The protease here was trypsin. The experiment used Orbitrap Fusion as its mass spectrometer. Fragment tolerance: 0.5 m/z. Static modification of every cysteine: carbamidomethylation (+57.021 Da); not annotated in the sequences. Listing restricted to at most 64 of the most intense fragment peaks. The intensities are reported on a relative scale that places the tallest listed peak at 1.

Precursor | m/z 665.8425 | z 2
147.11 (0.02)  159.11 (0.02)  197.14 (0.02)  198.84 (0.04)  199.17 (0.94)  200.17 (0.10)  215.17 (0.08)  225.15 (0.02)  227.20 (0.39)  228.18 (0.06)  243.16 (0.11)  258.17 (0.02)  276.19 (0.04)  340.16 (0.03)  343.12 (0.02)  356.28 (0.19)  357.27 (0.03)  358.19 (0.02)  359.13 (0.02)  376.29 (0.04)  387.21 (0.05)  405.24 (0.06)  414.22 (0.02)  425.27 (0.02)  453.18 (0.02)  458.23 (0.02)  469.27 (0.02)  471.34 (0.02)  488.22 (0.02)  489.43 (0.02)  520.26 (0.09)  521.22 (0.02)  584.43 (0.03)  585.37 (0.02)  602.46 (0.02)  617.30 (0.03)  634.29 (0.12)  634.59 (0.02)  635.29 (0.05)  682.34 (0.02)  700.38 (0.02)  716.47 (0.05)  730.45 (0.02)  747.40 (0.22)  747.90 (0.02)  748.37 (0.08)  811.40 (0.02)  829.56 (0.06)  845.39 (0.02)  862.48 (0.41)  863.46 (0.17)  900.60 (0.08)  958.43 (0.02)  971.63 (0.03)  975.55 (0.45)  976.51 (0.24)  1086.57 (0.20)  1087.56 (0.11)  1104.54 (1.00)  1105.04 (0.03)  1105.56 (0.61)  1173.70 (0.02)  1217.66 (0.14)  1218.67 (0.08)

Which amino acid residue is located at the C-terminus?
K, that is, lysine.

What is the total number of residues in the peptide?
It has 11 residues.

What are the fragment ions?
y1 at 147.11 | a2 at 199.17 | b2 at 227.20 | y2-H2O at 258.17 | y2 at 276.19 | b3 at 356.28 | b3 isotope at 357.27 | y3-H2O at 387.21 | y3 at 405.24 | y4 at 520.26 | y4 isotope at 521.22 | b5 at 584.43 | y5-NH3 at 617.30 | y5 at 634.29 | y6-NH3 at 730.45 | y6 at 747.40 | y7 at 862.48 | y7 isotope at 863.46 | y8-NH3 at 958.43 | y8 at 975.55 | y8 isotope at 976.51 | y9-H2O at 1086.57 | y9 at 1104.54 | y10 at 1217.66 | y10 isotope at 1218.67

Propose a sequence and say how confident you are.
IIELDLNDEEK, 99%

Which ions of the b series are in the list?
b2, b3 and b5.